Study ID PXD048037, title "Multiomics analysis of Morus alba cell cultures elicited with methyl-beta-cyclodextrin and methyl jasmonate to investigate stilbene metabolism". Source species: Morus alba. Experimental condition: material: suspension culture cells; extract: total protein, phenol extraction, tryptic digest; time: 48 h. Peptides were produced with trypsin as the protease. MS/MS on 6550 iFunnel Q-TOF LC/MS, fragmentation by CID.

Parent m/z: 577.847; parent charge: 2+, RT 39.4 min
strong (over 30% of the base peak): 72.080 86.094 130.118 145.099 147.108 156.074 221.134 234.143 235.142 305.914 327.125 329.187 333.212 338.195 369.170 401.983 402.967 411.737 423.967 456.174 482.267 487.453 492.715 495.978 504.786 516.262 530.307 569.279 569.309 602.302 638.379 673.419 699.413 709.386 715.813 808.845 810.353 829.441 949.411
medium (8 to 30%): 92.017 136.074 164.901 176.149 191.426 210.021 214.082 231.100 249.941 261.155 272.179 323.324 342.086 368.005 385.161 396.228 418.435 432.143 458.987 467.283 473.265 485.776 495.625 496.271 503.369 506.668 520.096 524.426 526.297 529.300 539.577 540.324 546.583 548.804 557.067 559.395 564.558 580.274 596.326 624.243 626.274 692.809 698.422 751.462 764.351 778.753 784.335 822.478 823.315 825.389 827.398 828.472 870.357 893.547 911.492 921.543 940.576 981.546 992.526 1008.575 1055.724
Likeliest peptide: RIPDNIIVSK (0.95)
Calculated monoisotopic mass: 1153.6819 Da; Intensity explained: 18%; Backbone bonds with an ion: 5 of 9; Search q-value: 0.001; Neutral mass: 1153.679 Da; Order taken from the database: R1-D4, N5-I6
Interpreted peaks: immonium V (72.080); immonium L/I (86.094); y2 (234.143); y3 (333.212); b7^2 (411.737); b4 (482.267); b9-17^2 (496.271); b9^2 (504.786); y6 (673.419); b6 (709.386); b7 (822.478); a8 (893.547); b8 (921.543); y9-17 (981.546); b9 (1008.575)